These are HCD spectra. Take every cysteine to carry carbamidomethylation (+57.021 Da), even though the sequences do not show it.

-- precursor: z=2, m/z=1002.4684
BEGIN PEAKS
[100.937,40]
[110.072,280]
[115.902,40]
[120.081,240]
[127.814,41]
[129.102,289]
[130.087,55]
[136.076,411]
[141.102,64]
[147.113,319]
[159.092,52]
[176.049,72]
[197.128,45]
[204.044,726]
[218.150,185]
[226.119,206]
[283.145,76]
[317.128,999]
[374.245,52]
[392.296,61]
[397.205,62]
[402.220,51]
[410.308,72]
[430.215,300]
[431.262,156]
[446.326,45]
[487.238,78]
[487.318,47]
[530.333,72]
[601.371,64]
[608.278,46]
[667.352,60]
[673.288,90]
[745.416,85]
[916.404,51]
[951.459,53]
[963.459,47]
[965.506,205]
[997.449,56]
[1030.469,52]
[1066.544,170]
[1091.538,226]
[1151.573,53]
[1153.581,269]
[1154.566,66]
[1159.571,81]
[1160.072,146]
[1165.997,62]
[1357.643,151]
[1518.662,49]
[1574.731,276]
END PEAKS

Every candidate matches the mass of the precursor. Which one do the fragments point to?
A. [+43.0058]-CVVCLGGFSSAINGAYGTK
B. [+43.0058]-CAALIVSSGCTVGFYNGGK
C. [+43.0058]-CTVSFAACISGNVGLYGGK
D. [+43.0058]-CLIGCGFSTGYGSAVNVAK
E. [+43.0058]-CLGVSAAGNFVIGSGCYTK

(D)

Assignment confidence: 99%
Assigned peaks:
- imm(F), 120.081
- y1-18, 129.102
- y1-17, 130.087
- imm(Y), 136.076
- y1, 147.113
- a1, 176.049
- b1, 204.044
- y2, 218.150
- b2, 317.128
- a3, 402.220
- b3, 430.215
- y4, 431.262
- b4, 487.238
- y5, 530.333
- y6, 601.371
- y8, 745.416
- y10, 965.506
- y11, 1066.544
- y12, 1153.581
- y16, 1574.731